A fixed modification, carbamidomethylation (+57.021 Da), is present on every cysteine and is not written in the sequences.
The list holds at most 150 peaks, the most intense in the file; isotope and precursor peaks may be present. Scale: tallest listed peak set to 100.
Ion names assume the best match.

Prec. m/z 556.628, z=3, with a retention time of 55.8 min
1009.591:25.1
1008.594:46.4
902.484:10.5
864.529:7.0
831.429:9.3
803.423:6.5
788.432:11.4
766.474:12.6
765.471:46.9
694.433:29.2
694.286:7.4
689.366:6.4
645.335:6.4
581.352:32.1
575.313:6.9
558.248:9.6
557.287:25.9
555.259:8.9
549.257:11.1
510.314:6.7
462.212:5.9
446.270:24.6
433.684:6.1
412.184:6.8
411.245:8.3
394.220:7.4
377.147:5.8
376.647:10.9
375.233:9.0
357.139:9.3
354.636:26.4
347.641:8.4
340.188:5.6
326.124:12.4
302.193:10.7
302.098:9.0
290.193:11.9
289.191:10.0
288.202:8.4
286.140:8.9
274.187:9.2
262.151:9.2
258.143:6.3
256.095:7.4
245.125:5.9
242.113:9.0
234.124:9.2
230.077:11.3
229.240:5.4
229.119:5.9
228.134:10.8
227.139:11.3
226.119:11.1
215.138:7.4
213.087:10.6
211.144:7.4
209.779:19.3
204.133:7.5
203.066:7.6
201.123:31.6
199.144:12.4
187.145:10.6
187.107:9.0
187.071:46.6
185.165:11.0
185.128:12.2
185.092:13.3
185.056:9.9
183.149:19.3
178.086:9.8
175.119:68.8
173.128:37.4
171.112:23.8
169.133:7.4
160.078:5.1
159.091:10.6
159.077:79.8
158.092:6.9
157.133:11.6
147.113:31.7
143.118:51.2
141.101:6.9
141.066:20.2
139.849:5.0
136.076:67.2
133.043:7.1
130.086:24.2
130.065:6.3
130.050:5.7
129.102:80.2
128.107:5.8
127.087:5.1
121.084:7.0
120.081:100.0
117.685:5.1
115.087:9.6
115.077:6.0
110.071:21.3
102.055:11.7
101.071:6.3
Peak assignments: imm H 110.07; y1-17 158.09; a2 159.08; y1 175.12; b2 187.07; internal TVG 258.14; y2 274.19; b3 302.10; y3-17 394.22; y3 411.25; y4 510.31; y5 581.35; y6 694.43; y7 765.47; y7+i 766.47; y10 1008.59; y10+i 1009.59
Proposed peptide: DADSATVGSVALAVHVR 0.99
Elemental formula: C70H118N22O25; Explained intensity: 28%; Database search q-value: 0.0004; Source protein: fructose-bisphosphate aldolase (Fba3, B7G4R3); Protein positions: 76-92; Observed mass: 1666.862 Da; Residues whose order the peaks leave open: D1-A2, S4-V7, G8-V10

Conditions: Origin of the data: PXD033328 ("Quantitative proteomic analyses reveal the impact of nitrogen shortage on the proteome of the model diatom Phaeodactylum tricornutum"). The sample under study is from Phaeodactylum tricornutum. Recorded for this sample: strain: Pt1 CCMP2561; material: cells; time: 7 days. Cleavage enzyme: trypsin. Peptides were fragmented with HCD and the spectra were recorded on Q Exactive HF.